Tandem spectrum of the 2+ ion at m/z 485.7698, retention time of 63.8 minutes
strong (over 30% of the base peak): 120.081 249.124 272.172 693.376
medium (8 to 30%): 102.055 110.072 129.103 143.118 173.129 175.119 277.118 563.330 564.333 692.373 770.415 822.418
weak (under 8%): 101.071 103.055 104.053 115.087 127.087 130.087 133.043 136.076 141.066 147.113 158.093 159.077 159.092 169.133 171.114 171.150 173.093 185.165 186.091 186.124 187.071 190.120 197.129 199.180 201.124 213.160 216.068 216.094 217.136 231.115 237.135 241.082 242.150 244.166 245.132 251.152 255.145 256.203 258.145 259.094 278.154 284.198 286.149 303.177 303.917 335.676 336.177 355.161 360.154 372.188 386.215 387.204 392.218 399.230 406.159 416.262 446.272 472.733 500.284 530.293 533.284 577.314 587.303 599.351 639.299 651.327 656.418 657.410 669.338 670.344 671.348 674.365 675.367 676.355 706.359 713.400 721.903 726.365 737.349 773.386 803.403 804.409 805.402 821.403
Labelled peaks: 175.119 [y1 +R]; 272.172 [y2 +P]; 387.204 [y3 +D]; 500.284 [y4 +L]; 599.351 [y5 +V]; 713.400 [y6 +N]; 770.415 [y7 +G]; 201.124 [b2 +SL]; 258.145 [b3 +G]; 372.188 [b4 +N]; 158.093 [y1-NH3]; 255.145 [y2-NH3]; 355.161 [b4-NH3]; 173.129 [a2]
Peptide: SLGNVLDPR - 0.99
Molecular formula: C41H71N13O14 | Intensity explained: 16% | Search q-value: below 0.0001 | Protein: Valine--tRNA ligase, mitochondrial (Vars2, Q3U2A8) | Observed mass: 969.525 Da | Residues the ladder does not order: S1-L2
Likely co-fragmented peptide: FEEFLQR, 2+, precursor 484.75. Ions: 277.118 [b2]; 303.177 [y2]; 406.159 [b3]; 416.262 [y3]; 563.330 [y4]; 692.373 [y5]

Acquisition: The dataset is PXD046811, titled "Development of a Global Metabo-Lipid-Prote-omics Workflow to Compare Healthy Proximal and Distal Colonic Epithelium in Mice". The origin of the sample is Mus musculus. The sample: genotype: wild type; health: healthy. Proteins were subjected to digestion with trypsin. Precursors were fragmented using HCD; instrument: Q Exactive HF-X.